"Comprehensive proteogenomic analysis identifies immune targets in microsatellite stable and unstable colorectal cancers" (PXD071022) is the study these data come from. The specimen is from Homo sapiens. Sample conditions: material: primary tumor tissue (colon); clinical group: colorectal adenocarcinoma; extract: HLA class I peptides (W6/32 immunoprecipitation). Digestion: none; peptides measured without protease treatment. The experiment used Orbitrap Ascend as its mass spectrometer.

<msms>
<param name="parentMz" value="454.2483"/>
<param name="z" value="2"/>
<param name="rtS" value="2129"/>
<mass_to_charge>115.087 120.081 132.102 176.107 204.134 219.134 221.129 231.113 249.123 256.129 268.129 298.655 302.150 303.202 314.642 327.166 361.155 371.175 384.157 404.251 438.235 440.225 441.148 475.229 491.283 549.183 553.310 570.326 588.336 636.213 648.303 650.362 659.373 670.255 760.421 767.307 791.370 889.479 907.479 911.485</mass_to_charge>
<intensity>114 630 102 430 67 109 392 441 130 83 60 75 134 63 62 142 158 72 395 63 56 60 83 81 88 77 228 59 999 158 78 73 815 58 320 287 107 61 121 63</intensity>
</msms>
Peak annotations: {"y2 +GK": 204.134, "y3 +V": 303.202, "y4 +T": 404.251, "y5 +S": 491.283, "y6 +P": 588.336, "y7 +A": 659.373, "y8 +T": 760.421, "b2 +FT": 249.123, "y6-18": 570.326, "b2-18": 231.113, "b3-18": 302.150, "a2": 221.129, "int(APS)": 256.129, "F immonium": 120.081}
Possible peptides: {"FTAPSTVGK": "99%"}
Mods: none
Molecular formula: C41H66N10O13
Error: +1.1 ppm
Taxon: Homo sapiens
Neutral mass: 906.482 Da